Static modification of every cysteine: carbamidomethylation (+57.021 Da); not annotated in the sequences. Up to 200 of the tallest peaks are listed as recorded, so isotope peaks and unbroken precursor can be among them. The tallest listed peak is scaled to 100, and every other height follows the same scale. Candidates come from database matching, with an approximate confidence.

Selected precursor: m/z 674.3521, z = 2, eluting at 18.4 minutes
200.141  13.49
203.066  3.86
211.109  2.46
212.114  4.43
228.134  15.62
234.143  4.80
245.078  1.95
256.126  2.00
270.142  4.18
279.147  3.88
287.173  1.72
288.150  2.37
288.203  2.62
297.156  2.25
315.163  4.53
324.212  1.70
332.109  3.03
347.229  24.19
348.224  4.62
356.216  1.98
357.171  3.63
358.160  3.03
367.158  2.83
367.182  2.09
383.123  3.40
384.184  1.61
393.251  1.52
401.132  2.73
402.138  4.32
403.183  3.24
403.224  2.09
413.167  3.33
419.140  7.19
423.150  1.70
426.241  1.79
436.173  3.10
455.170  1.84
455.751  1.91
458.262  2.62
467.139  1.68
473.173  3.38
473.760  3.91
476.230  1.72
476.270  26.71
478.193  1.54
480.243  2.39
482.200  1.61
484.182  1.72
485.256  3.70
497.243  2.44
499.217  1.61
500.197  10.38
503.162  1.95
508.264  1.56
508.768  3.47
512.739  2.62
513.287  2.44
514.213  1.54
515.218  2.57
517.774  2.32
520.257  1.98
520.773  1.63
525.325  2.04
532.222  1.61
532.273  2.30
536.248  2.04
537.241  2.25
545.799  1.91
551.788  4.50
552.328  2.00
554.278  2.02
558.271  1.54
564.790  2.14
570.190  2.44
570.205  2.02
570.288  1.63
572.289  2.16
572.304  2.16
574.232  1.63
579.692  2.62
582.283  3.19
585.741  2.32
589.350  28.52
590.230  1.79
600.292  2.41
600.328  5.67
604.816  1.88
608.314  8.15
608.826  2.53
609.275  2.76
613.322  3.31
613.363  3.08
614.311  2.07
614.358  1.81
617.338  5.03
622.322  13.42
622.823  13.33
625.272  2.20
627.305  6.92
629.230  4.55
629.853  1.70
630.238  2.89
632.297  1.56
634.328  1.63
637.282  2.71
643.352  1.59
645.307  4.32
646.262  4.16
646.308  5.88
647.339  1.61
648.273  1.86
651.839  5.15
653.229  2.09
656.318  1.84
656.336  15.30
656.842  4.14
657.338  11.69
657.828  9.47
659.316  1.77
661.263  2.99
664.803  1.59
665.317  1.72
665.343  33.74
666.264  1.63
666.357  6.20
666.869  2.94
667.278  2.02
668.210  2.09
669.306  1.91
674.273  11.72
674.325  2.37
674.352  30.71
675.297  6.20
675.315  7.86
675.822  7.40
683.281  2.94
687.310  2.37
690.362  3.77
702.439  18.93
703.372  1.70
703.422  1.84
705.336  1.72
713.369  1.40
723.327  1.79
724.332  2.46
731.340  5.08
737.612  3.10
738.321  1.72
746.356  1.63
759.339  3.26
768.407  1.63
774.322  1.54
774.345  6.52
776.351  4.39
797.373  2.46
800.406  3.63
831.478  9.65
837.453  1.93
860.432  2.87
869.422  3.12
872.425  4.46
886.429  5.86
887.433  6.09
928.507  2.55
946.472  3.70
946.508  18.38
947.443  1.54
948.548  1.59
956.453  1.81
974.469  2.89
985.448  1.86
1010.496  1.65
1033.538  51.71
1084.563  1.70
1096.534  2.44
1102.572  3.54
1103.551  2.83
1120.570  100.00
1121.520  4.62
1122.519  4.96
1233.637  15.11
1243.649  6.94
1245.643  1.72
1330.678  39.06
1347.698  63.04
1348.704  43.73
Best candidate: NLSSDELLELSK
Reliability: 99%
Other candidates: -
Modified residues: none; Molecular formula: C57H98N14O23; Precursor mass error: -2.4 ppm; Cleavages seen: 10 of 11; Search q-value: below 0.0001; Protein's organism: Akkermansia muciniphila; Residues the ladder does not order: S11-K12
Fragment ions: a2 = 200.141 | int(SD) = 203.066 | b2-NH3 = 211.109 | b2 = 228.134 | y2 = 234.143 | int(DE) = 245.078 | a3 = 287.173 | b3-H2O = 297.156 | b3 = 315.163 | int(SDE) = 332.109 | y3 = 347.229 | int(ELL) = 356.216 | int(DEL) = 358.160 | b4-H2O = 384.184 | int(LSSD) = 403.183 | int(SSDE) = 419.140 | y4-H2O = 458.262 | y8++ = 473.760 | y4 = 476.270 | int(ELLE) = 485.256 | b5-H2O = 499.217 | b5-NH3 = 500.197 | y9-H2O++ = 508.264 | y9-NH3++ = 508.768 | y10-H2O++ = 551.788 | y5 = 589.350 | y11-H2O++ = 608.314 | y11-NH3++ = 608.826 | y11++ = 617.338 | b6-NH3 = 629.230 | b6-NH3 isotope = 630.238 | b6 = 646.262 | prec-H2O++ = 665.343 | prec++ = 674.352 | y6 = 702.439 | b7 = 759.339 | y7 = 831.478 | b8 = 872.425 | y8-H2O = 928.507 | y8 = 946.508 | y9 = 1033.538 | b10-H2O = 1096.534 | y10-H2O = 1102.572 | y10-NH3 = 1103.551 | y10 = 1120.570 | y11 = 1233.637 | prec = 1347.698 | prec isotope = 1348.704

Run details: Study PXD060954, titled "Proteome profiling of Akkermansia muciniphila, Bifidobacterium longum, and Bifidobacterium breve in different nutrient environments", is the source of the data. Organism: Akkermansia muciniphila ATCC BAA-835. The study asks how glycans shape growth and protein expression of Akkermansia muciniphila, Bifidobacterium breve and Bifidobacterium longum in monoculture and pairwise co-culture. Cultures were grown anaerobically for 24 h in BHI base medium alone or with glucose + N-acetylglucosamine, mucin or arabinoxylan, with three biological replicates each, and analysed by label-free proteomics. Recorded for this sample: strain: ATCC BAA-835; treatment: monoculture; medium: BHI base medium; material: cell pellet; time: 24 h. Protein cleavage by trypsin. Tandem mass spectra were obtained on timsTOF Pro.